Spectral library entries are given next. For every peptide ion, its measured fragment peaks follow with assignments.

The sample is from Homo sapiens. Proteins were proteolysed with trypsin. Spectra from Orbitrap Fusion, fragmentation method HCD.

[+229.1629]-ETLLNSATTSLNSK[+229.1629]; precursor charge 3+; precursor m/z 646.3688
120.0804|495  136.0756|364  157.0970|113
159.0921|134  171.0757|92  185.0922|168
215.1401|92  226.2527|193  226.2858|221
227.1032|127  230.1697|1000(tag ion)  282.1073|120
376.2749|896(y1)  400.2764|96  425.2639|532
433.2983|189  435.2477|252  463.3065|241(y2)
477.3212|176  489.2829|129  489.3592|229
505.3117|104  507.2762|120  510.7610|204
511.2654|363  537.2582|91  545.2637|92
545.7647|100  546.3656|106  559.7721|102
573.3457|458(b3)  574.3410|233  577.3481|510(y3)
589.2664|161  604.3831|109  606.3077|99
609.7946|152  610.2916|241  615.2827|92
622.3406|104  623.7952|209  624.2946|466
662.3715|237  663.3488|196  686.4222|505(b4)
689.3624|97  690.4416|135(y4)  705.4035|206
707.3766|119  709.3707|181  776.4042|103
777.4502|102  791.4227|107  792.4161|120
794.4135|118  800.4698|335(b5)  869.4922|119(b6-H2O)
886.4336|91  887.4914|271(b6)  891.5267|102
904.4100|133  921.4546|100  958.5432|124(b7)
1042.5903|135
Estimated probability: 0.99

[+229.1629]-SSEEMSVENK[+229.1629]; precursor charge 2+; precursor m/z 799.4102
160.4128|29  171.2278|24  173.1490|61
175.1559|45  186.1525|38  188.1593|98
226.2498|72  226.2849|139  229.1651|25
230.1696|1000(tag ion)  289.2078|78(a1)  299.2200|24
313.2429|47  317.2015|154(b1)  330.2682|44
376.2771|182(y1)  386.2160|25  404.2315|84(b2)
473.2932|30(y2-NH3)  490.3172|271(y2)  505.2799|91(a3)
533.2782|170(b3)  619.3597|210(y3)  629.3331|29
634.3210|109(a4)  650.7100|30  662.3174|311(b4)
718.4279|120(y4)  765.3640|83(a5)  790.4051|87(parent-H2O²⁺)
793.3591|229(b5)  794.3727|41  805.4587|152(y5)
852.3960|79(a6)  862.3792|96(b6-H2O)  880.3936|290(b6)
881.3806|60  933.4545|29  936.5007|102(y6)
951.4678|41(a7)  961.4483|65(b7-H2O)  979.4598|163(b7)
998.3962|26  1065.5442|71(y7)  1108.5005|185(b8)
1194.5671|59  1222.5400|103(b9)  1223.5166|118
1240.5438|108  1241.5692|33  1281.6210|88(y9)
1368.6461|65  1369.6317|51  1422.6599|78
1423.6610|111  1425.6638|103  1439.6785|139
1440.6810|314  1443.6741|185  1444.6995|68
Estimated probability: 0.99

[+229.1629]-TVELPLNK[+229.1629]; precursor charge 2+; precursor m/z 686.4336
120.0803|75  155.0805|64  167.0954|55
169.1329|189  173.1490|65  175.1182|52
183.1489|47  186.0869|56  197.1279|119
200.1023|95  221.1027|53  226.2704|123
230.1694|877(tag ion)  248.1799|1000  267.1080|55
301.2425|77  303.2218|111(a1)  310.2131|67
329.2375|171  331.2173|174(b1)  359.2091|73
376.2755|146(y1)  393.2345|76  400.2744|331
430.2842|103(b2)  432.7407|47  446.7392|112
472.2975|71  490.3168|121(y2)  494.2800|209
495.2770|64  531.3331|77(a3)  545.3172|47
551.3012|66  559.3267|464(b3)  574.3001|68
578.8699|86  598.3738|66  626.3679|216
643.3907|71  644.4125|80  658.4304|52
672.4128|197(b4)  678.3614|101  700.4529|464(y4)
707.9135|63  727.4170|157  735.3858|76
755.4113|418  757.4534|83  764.9351|127
813.5402|85(y5)  854.5369|65  863.4442|47
864.4720|67  882.5504|126(b6)  892.4730|104
942.5814|62(y6)  953.5864|90  1041.6641|54
1213.7191|74  1214.7415|70  1216.7432|104
1217.7415|129
Estimated probability: 0.99

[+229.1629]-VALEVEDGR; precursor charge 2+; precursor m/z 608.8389
120.0804|68  136.0751|41  157.1320|25(AL-CO internal)
158.0919|177(y1-NH3)  172.1077|31  173.0913|23
173.1494|71  175.1185|180(y1)  175.1553|28
176.1602|37  185.1284|43(AL internal)  186.1518|61
188.1606|39  215.1139|95(y2-NH3)  218.7593|25
226.2544|80  226.2861|84  229.1176|31(EV internal)
229.1652|40  230.1692|779(tag ion)  232.1395|1000(y2)
248.1804|76  270.4506|22  301.2433|196(a1)
312.1324|32  314.1680|63(ALE internal)  317.2021|39
329.2376|204(b1)  330.1395|61(y3-NH3)  347.1674|126(y3)
354.0367|25  376.2763|131  400.2739|224(b2)
432.2267|43  458.2740|22  459.1780|32(y4-NH3)
473.3291|34  476.2121|26(y4)  485.3654|31(a3)
500.2554|25  513.3591|132(b3)  514.3714|27
575.2769|112(y5)  576.3885|41  614.4047|39(a4)
642.4002|398(b4)  704.3165|63(y6)  741.4738|115(b5)
765.5065|29  817.4055|75(y7)  833.4681|32
833.9698|69  870.5060|86(b6)  888.4346|215(y8)
903.4473|27  985.5408|179(b7)  987.4960|63
988.5143|29  1042.5422|39(b8)  1044.5222|40
1058.5389|124  1059.5502|251  1088.6185|35
Estimated probability: 0.99

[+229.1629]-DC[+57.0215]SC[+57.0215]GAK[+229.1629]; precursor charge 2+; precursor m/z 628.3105
175.1185|212  226.2559|353  226.2864|169
230.1695|1000(tag ion)  248.1808|332  273.2134|148
345.1956|464(b1)  376.2740|338(y1)  384.1845|150
457.0581|112  477.2274|131(a2)  504.3311|210(y3)
564.2654|158(a3)  592.2531|136(b3)  752.2933|139(b4)
762.1949|105  809.3093|269(b5)  880.3451|122(b6)
898.3627|202  911.4296|212(y6)  972.6223|121
1026.4474|144  1097.4839|648  1100.4919|728
1255.7988|125
Estimated probability: 0.98